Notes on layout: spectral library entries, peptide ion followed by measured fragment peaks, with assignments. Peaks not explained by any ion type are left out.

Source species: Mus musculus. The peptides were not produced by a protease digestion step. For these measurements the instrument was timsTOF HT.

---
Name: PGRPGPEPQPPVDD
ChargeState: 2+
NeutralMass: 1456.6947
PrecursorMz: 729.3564
mass: [294.180,311.187,381.176,445.194,458.735,507.262,524.235,542.246,555.787,605.323,662.834,691.354,720.843,767.364,899.440,916.466,1342.634]
RelativeIntensity: [8,6,2,5,3,7,5,100,5,14,23,9,5,6,2,53,2]
assignment: ["PPV internal","b3","PGPE internal","y4","b9(2+)","b10(2+)","y5-18","y5","b11(2+)","b12(2+)","b13(2+)","b7","prec-17(2+)","y7","b9-17","b9","y13-18"]
Confidence in the match: very high

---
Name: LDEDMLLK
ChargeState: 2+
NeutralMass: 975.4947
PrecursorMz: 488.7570
mass: [229.115,245.076,260.195,360.159,373.281,376.119,432.220,473.187,504.321,576.229,604.227,619.350,717.316,730.388,748.394,845.409,863.418]
RelativeIntensity: [14,5,11,6,18,9,4,7,21,14,21,21,10,4,73,11,100]
assignment: ["b2","DE internal","y2","DML internal","y3","EDM internal","y7(2+)","b4","y4","a5","b5","y5","b6","y6-18","y6","y7-18","y7"]
Confidence in the match: very high

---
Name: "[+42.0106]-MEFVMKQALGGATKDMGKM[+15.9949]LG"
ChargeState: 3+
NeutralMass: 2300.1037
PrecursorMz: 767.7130
mass: [261.125,303.100,336.159,422.177,448.225,450.171,464.256,468.722,498.746,504.241,549.238,560.783,589.292,591.288,591.785,647.830,652.316,667.011,710.020,710.358,746.377,746.711,762.037,811.419,825.404,876.945,894.476,895.441,926.471,936.431,968.015,983.482,996.484,1000.003,1007.467,1181.564,1182.571]
RelativeIntensity: [9,51,17,8,16,68,8,14,21,10,68,8,9,13,16,12,14,20,11,20,57,100,27,27,17,39,11,8,16,13,9,64,8,9,18,9,11]
assignment: ["M[+15.9949]L internal","b2","y3","a3","y8(2+)","b3","y4","b7(2+)","y9(2+)","b8(2+)","b4","b9(2+)","b10(2+)","y12(2+)","y12(2+) isotope","y13(2+)","y6","y19(3+)","y20(3+)","y20(3+) isotope","prec-64(3+)","prec-64(3+) isotope","prec-17(3+)","y16(2+)","b15(2+)","y17(2+)","y18-64(2+)","y8","y18(2+)","b7","y19-64(2+)","b18(2+)","y9","y19(2+)","b8","y12","y12 isotope"]
Confidence in the match: high
Alternatives: [+42.0106]-MEFVMKQALGGATKDM[+15.9949]GKMLG: very low

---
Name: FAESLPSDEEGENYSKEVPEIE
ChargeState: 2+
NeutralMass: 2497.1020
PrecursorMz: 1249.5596
mass: [340.187,435.192,487.240,520.276,530.263,548.275,586.311,843.440,930.471,975.929,976.430,1006.442,1006.944,1032.462,1054.971,1075.983,1119.493,1119.986,1140.502,1167.527,1176.030,1240.555]
RelativeIntensity: [5,2,100,5,4,16,5,1,2,8,12,6,8,2,2,4,4,7,3,1,19,4]
assignment: ["PEI internal","b4","y4","a5","b5-18","b5","y5","y7","y8","y17(2+)","b9","b18(2+)","b18(2+) isotope","y18(2+)","b19(2+)","y19(2+)","b20(2+)","b20(2+) isotope","y20(2+)","b21-17(2+)","b21(2+)","prec-18(2+)"]
Confidence in the match: very high

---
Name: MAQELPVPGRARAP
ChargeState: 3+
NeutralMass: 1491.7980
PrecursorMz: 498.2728
mass: [329.144,331.141,362.715,371.191,412.248,414.248,452.267,460.776,508.806,517.318,572.831,581.839,636.869,637.355,645.868,681.386,707.399,724.416,903.515]
RelativeIntensity: [8,6,23,8,7,5,8,100,6,36,7,55,5,25,62,57,35,5,6]
assignment: ["AQE internal","b3","y7(2+)","QEL internal","y8(2+)","y4","y9-17(2+)","y9(2+)","y10-17(2+)","y10(2+)","y11-18(2+)","y11(2+)","y12-18(2+)","y12-17(2+)","y12(2+)","y13(2+)","y7-17","y7","y9-17"]
Confidence in the match: very high

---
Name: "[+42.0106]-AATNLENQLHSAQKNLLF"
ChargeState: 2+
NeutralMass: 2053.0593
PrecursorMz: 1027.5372
mass: [469.314,513.268,634.392,762.448,831.913,833.502,884.405,888.440,944.996,997.503,1019.025,1019.533,1152.664]
RelativeIntensity: [19,41,28,20,15,14,13,17,100,21,18,35,15]
assignment: ["KNLL internal","b5","y5","y6","b15(2+)","y7","b8","b16(2+)","b17(2+)","b9","prec-17(2+)","prec-17(2+) isotope","y10-18"]
Confidence in the match: very high